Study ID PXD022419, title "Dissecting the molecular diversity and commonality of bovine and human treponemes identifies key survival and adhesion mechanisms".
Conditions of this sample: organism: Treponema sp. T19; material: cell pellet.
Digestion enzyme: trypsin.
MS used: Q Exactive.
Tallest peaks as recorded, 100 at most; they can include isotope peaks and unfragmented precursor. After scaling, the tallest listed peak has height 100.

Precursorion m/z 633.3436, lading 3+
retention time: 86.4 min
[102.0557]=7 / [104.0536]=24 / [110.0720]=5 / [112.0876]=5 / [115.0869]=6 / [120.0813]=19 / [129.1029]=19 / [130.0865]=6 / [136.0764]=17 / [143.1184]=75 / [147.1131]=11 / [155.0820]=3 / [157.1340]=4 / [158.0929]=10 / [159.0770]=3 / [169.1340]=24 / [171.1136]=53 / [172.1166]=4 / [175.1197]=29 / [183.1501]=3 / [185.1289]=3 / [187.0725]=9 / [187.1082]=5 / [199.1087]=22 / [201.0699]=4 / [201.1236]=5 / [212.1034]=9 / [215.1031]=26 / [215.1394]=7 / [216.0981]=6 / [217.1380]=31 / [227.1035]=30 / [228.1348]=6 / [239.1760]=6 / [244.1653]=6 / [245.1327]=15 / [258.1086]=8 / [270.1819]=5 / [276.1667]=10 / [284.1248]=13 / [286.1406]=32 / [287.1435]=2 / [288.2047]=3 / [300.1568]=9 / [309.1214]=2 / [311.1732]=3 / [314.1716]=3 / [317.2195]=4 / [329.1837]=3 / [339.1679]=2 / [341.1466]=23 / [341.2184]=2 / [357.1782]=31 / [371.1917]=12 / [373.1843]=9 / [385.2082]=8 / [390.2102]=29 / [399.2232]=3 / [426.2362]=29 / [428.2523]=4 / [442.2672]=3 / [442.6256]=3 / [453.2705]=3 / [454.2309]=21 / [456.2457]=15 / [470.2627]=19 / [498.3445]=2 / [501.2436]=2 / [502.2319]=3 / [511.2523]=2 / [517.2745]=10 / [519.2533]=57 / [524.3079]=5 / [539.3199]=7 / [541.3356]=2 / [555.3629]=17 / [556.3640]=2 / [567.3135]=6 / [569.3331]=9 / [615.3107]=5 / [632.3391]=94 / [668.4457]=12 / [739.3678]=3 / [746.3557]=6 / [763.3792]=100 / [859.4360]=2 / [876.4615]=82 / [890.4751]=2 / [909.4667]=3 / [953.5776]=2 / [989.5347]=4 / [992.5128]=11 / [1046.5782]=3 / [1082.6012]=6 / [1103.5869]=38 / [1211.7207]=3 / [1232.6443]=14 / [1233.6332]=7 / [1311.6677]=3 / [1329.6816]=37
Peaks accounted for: 175.12 = y_1; 276.17 = y_2; 390.21 = y_3; 519.25 = y_4; 763.38 = y_6; 876.46 = y_7; 989.53 = y_8; 1046.58 = y_9; 1103.59 = y_10; 1232.64 = y_11; 1329.68 = y_12; 171.11 = b_2; 270.18 = b_3; 385.21 = b_4; 456.25 = b_5; 569.33 = b_6; 909.47 = b_10; 158.09 = y_1-NH3; 373.18 = y_3-NH3; 501.24 = y_4-H2O; 502.23 = y_4-NH3; 615.31 = y_5-NH3; 746.36 = y_6-NH3; 859.44 = y_7-NH3; 1311.67 = y_12-H2O; 143.12 = a_2; 428.25 = a_5; 541.34 = a_6; 157.13 = int. AL-CO; 159.08 = int. DA-CO; 185.13 = int. AL; 187.07 = int. DA; 187.11 = int. VD-CO; 199.11 = int. PE-CO; 215.10 = int. VD; 216.10 = int. NT; 217.14 = int. LM-CO; 227.10 = int. PE; 228.13 = int. GGI; 245.13 = int. LM; 284.12 = int. PEG; 286.14 = int. VDA; 300.16 = int. DAL; 314.17 = int. VVD; 339.17 = int. LEN-H2O; 341.15 = int. PEGG; 341.22 = int. GGIL; 357.18 = int. LEN; 399.22 = int. VDAL; 454.23 = int. PEGGI; 567.31 = int. PEGGIL; 102.06 = immonium E; 104.05 = immonium M; 112.09 = immonium R-NH3; 172.12 = b_2 M+1; 287.14 = int. VDA M+1
Match: AVVDALPEGGILMLENTR
Assignment confidence: very high, 99%
Modified residues: none
Calculated monoisotopic mass: 1896.9979 Da
Precursor mass error: +5.8 ppm
Intensity explained: 69%
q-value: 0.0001
Neutral mass: 1897.009 Da